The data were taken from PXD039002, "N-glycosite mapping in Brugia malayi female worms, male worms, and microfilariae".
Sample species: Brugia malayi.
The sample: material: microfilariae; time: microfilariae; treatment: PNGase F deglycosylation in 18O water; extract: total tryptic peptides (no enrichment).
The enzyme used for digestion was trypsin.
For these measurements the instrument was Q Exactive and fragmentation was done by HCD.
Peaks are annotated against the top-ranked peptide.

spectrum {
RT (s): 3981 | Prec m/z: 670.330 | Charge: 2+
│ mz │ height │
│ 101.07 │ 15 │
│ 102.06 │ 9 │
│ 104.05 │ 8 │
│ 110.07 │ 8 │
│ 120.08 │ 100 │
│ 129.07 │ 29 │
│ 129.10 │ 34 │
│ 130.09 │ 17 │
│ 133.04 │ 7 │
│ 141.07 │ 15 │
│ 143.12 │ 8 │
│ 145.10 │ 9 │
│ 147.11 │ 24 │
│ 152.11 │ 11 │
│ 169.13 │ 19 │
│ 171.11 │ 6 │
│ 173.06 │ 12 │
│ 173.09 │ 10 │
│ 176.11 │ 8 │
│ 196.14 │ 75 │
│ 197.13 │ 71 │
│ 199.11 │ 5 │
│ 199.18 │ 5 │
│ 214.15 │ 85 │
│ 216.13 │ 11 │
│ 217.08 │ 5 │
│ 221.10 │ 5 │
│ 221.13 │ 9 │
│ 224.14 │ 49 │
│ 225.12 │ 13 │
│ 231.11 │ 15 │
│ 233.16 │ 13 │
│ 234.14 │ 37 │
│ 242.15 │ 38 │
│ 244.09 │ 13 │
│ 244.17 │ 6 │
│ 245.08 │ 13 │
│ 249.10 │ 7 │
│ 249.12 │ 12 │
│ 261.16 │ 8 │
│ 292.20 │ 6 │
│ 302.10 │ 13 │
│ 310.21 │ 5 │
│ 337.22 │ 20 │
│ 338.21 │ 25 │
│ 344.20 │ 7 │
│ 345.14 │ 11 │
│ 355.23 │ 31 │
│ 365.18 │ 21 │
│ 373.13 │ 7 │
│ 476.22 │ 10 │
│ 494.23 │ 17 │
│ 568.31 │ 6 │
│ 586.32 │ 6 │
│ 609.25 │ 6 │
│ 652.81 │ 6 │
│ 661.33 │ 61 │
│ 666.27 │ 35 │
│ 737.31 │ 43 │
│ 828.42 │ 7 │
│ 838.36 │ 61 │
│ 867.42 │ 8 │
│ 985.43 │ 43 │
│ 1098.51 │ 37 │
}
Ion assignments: {"147.11": "y1", "234.14": "y2", "365.18": "y3", "494.23": "y4", "609.25": "y5", "666.27": "y6", "737.31": "y7", "838.36": "y8", "985.43": "y9", "1098.51": "y10", "242.15": "b2", "355.23": "b3", "129.10": "y1-H2O", "130.09": "y1-NH3", "216.13": "y2-H2O", "476.22": "y4-H2O", "224.14": "b2-H2O", "225.12": "b2-NH3", "337.22": "b3-H2O", "338.21": "b3-NH3", "586.32": "b5-NH3", "828.42": "b8-H2O", "101.07": "a1", "214.15": "a2", "661.33": "precursor-H2O++", "129.07": "int AG", "145.10": "int TA-CO", "173.06": "int GD", "173.09": "int TA", "217.08": "int DE-CO", "221.13": "int FT-CO", "231.11": "int FT-H2O", "233.16": "int LF-CO", "244.09": "int AGD", "245.08": "int DE", "249.12": "int FT", "261.16": "int LF", "302.10": "int GDE", "345.14": "int TAGD", "373.13": "int AGDE", "102.06": "imm. E", "104.05": "imm. M", "120.08": "imm. F"}
Match: QLLFTAGDEMSK
Est. probability: 99%
Modified residues: none
Elemental formula: C58H94N14O20S
Explained intensity: 78%
Bonds covered: 10 of 11
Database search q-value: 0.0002
Source protein: Fructose-bisphosphate aldolase (bma-aldo-1, A0A0H5S7G0)
Residues: 61-72
Organism: Brugia malayi
Stretches of unproven order: Q1-L2